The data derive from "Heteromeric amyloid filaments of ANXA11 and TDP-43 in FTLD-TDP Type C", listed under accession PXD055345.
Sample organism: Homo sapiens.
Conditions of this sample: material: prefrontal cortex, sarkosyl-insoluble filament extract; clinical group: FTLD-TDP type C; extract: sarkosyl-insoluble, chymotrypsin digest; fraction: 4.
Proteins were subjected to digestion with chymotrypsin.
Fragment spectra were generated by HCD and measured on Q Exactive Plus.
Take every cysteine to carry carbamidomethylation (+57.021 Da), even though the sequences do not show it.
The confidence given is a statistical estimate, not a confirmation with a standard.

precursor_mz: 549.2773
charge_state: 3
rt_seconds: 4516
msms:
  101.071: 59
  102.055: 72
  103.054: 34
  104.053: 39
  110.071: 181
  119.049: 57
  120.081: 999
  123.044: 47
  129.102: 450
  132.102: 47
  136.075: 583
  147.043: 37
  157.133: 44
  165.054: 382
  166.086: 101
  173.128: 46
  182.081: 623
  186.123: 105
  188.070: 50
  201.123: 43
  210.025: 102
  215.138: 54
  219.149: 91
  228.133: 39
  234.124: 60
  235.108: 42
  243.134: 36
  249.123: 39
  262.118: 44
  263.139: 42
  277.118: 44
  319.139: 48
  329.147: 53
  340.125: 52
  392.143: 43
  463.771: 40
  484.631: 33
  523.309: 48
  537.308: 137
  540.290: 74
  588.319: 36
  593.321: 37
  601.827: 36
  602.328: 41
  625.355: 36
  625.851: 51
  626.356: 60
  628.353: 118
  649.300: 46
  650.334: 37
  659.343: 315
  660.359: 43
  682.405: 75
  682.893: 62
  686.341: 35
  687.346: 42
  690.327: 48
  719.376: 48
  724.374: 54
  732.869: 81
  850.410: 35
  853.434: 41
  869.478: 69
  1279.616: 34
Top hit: GKKGKAELNFEDFY (fairly confident, 90%)
Modified residues: none
Elemental formula: C76H112N18O23
Theoretical neutral mass: 1644.8148 Da
Mass error: -2.9 ppm
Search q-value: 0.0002
Protein: Calcium uptake protein 3, mitochondrial (MICU3, Q86XE3)
Measured neutral mass: 1644.810 Da
Order not fixed by the main ion series: G1-K2, K3-N9
Fragment assignments:
102.055: immonium E
120.081: immonium F
136.075: immonium Y
182.081: y1
186.123: b2
215.138: int EL-CO
228.133: int LN
234.124: int NF-CO
243.134: int EL
249.123: int FE-CO
262.118: int NF
277.118: int FE
329.147: y2
392.143: int FED
463.771: b9++
537.308: b10++
593.321: b11-NH3++
601.827: b11++
602.328: b11++ 13C
650.334: b12-H2O++
659.343: b12++
724.374: b13-NH3++
732.869: b13++